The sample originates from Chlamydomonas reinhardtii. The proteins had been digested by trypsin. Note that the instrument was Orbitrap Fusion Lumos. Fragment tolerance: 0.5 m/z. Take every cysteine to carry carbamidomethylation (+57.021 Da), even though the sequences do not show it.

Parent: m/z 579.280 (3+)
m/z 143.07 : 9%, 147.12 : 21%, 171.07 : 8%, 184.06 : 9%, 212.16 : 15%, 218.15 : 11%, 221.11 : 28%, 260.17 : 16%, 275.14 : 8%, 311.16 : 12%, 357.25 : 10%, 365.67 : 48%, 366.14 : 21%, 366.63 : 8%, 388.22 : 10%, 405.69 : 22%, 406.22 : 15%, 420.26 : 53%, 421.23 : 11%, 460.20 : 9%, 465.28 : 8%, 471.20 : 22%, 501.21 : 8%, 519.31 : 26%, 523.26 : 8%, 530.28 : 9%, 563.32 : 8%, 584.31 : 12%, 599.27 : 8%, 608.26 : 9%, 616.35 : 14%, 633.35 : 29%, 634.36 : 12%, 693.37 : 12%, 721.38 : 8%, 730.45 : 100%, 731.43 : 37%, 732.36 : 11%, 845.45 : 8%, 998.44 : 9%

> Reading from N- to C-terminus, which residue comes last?
K (lysine).

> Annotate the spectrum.
147.12 is y1, 260.17 is y2, 420.26 is y3, 519.31 is y4, 633.35 is y5, 730.45 is y6, 365.67 is y6 2+, 221.11 is b2, 608.26 is b6, 721.38 is b7, 501.21 is y4-H2O, 616.35 is y5-NH3, 998.44 is y9-NH3, 523.26 is a5, 693.37 is a7 or y13-NH3 2+, 421.23 is y3 isotope, 634.36 is y5 isotope, 731.43 is y6 isotope

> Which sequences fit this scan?
YGLGCGIGNNPNVCLK
Certainty: very strong, 99%

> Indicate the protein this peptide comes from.
Pherophorin domain-containing protein (CHLRE_06g258800v5, A0A2K3DMI5), residues 405 to 420 (other genes whose proteins hold it: 1).

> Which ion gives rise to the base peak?
m/z 730.45 is due to y6, that is, the last 6 residues (PNVCLK), charge 1+.

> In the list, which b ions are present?
b2, b6 and b7.